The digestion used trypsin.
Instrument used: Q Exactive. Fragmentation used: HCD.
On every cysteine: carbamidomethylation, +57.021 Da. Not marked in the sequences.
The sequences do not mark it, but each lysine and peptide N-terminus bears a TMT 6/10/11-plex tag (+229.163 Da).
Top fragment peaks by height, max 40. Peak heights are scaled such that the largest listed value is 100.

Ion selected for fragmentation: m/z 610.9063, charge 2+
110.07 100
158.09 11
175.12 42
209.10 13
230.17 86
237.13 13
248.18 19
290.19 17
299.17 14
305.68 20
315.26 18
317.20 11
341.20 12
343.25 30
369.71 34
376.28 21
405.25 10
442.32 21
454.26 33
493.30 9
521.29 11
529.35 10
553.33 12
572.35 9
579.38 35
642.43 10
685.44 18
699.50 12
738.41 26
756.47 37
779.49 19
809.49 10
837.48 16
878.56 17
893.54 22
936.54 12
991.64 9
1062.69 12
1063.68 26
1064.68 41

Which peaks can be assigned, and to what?
- 175.12: y1 +R
- 529.35: y5
- 642.43: y6 +I
- 779.49: y7 +H
- 878.56: y8 +V
- 343.25: b1 +L
- 442.32: b2 +V
- 579.38: b3 +H
- 158.09: y1-NH3
- 315.26: a1
- 110.07: Imm-H
- 230.17: cleaved tag

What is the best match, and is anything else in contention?
LVHIIGALR, probability 99%

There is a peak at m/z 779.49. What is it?
Ion: y7. m/z: 779.49. Corresponds to the last 7 residues (HIIGALR), charge 1+.